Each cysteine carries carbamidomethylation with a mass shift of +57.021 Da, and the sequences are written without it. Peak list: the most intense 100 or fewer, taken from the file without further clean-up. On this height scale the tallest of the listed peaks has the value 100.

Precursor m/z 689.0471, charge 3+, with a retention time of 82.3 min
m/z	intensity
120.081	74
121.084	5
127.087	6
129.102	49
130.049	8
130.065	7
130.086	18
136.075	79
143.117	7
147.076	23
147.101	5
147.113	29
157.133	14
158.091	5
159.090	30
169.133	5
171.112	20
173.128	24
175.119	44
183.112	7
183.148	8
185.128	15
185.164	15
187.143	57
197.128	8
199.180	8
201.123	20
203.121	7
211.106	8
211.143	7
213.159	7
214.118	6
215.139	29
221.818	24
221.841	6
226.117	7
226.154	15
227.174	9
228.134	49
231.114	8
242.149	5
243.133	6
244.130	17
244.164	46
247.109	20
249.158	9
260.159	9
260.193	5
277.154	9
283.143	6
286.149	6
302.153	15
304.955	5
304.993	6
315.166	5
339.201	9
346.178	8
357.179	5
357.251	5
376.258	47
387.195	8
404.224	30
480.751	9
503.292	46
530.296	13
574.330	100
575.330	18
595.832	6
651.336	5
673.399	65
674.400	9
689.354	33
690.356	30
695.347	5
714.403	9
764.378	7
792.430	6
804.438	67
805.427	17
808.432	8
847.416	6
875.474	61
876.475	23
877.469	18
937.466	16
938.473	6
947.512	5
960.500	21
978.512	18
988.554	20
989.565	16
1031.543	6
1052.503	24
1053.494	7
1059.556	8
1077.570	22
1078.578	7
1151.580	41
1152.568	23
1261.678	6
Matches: {"LTKEELYTVLAMVAVTQR": 0.99}
PTMs: none; Monoisotopic mass: 2064.1289 Da; Cleavages seen: 11 of 17; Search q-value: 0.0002; From protein: Synergin gamma (Synrg, Q5SV85); Location: 348-365; Observed mass: 2064.119 Da; Order not shown by the fragments: L1-T2, K3-L6, Y7-T8, T16-Q17
Annotated peaks: y1 = 175.119, y3 = 404.224, y4 = 503.292, y5 = 574.330, y6 = 673.399, y7 = 804.438, y8 = 875.474, y9 = 988.554, b2 = 215.139, b6 = 714.403, b8 = 978.512, b9 = 1077.570, b10^2 = 595.832, y1-NH3 = 158.091, y2-NH3 = 286.149, y3-NH3 = 387.195, b2-H2O = 197.128, b8-H2O = 960.500, b8-H2O^2 = 480.751, a2 = 187.143, int. VA-CO = 143.117, int. LA-CO = 157.133, int. VA = 171.112, int. TV-CO = 173.128, int. TV-H2O = 183.112, int. LA = 185.128, int. VL-CO = 185.164, int. TV = 201.123, int. MV-CO = 203.121, int. VL = 213.159, int. MV = 231.114, int. EL = 243.133, int. LY-CO = 249.158, int. LY = 277.154, int. AMV = 302.153, Y immonium = 136.075, y5 iso1 = 575.330, y6 iso1 = 674.400, y8 iso1 = 876.475, y9 iso1 = 989.565, b9 iso1 = 1078.578

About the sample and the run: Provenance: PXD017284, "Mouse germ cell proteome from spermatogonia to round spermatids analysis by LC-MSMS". Sampled organism(s): Mus musculus. Sample details: material: male germ cells; fraction: fraction 5. Proteins were cut into peptides with trypsin. The fragmentation method was HCD, and the measurements were made on Q Exactive HF.